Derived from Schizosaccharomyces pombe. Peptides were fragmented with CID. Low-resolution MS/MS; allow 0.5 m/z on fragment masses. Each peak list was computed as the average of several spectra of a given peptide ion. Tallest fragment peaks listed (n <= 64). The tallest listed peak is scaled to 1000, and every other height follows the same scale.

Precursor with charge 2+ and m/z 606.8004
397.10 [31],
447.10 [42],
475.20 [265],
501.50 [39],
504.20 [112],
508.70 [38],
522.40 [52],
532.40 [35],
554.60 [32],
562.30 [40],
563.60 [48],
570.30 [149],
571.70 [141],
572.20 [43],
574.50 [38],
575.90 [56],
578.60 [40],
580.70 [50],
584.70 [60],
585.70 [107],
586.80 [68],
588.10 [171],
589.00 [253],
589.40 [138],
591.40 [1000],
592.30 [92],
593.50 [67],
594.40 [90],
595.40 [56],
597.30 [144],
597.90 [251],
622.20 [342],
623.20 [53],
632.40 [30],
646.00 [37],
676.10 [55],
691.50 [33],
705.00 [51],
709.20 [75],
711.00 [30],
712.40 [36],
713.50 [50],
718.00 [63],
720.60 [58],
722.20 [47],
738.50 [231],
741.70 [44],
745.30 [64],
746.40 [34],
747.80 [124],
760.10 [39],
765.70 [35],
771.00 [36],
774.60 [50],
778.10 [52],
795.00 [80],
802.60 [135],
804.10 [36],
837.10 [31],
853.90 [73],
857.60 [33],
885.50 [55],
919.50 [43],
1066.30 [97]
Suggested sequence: Q[Gln->pyro-Glu]SEFFSPIFK, 0.99
PTMs: cyclisation to pyroglutamate on Q1; Protein match: Enhancer of mRNA-decapping protein 4-like protein pdc1 (pdc1, O13892); Position in protein: 1044-1053; Taxon: Schizosaccharomyces pombe; Order not fixed by the main ion series: Q1-E3, P7-I8
What each peak is:
397.10 [31] <unassigned>,
447.10 [42] <a4>,
475.20 [265] <b4>,
501.50 [39] <unassigned>,
504.20 [112] <y4>,
508.70 [38] <unassigned>,
522.40 [52] <unassigned>,
532.40 [35] <unassigned>,
554.60 [32] <unassigned>,
562.30 [40] <unassigned>,
563.60 [48] <unassigned>,
570.30 [149] <unassigned>,
571.70 [141] <unassigned>,
572.20 [43] <unassigned>,
574.50 [38] <unassigned>,
575.90 [56] <unassigned>,
578.60 [40] <unassigned>,
580.70 [50] <unassigned>,
584.70 [60] <unassigned>,
585.70 [107] <unassigned>,
586.80 [68] <unassigned>,
588.10 [171] <unassigned>,
589.00 [253] <unassigned>,
589.40 [138] <unassigned>,
591.40 [1000] <y5>,
592.30 [92] <y5 isotope>,
593.50 [67] <unassigned>,
594.40 [90] <unassigned>,
595.40 [56] <unassigned>,
597.30 [144] <unassigned>,
597.90 [251] <parent-H2O++>,
622.20 [342] <b5>,
623.20 [53] <b5 isotope>,
632.40 [30] <unassigned>,
646.00 [37] <unassigned>,
676.10 [55] <unassigned>,
691.50 [33] <unassigned>,
705.00 [51] <unassigned>,
709.20 [75] <b6>,
711.00 [30] <unassigned>,
712.40 [36] <unassigned>,
713.50 [50] <unassigned>,
718.00 [63] <unassigned>,
720.60 [58] <unassigned>,
722.20 [47] <unassigned>,
738.50 [231] <y6>,
741.70 [44] <unassigned>,
745.30 [64] <unassigned>,
746.40 [34] <unassigned>,
747.80 [124] <unassigned>,
760.10 [39] <unassigned>,
765.70 [35] <unassigned>,
771.00 [36] <unassigned>,
774.60 [50] <unassigned>,
778.10 [52] <unassigned>,
795.00 [80] <unassigned>,
802.60 [135] <unassigned>,
804.10 [36] <unassigned>,
837.10 [31] <unassigned>,
853.90 [73] <unassigned>,
857.60 [33] <unassigned>,
885.50 [55] <y7>,
919.50 [43] <b8>,
1066.30 [97] <b9>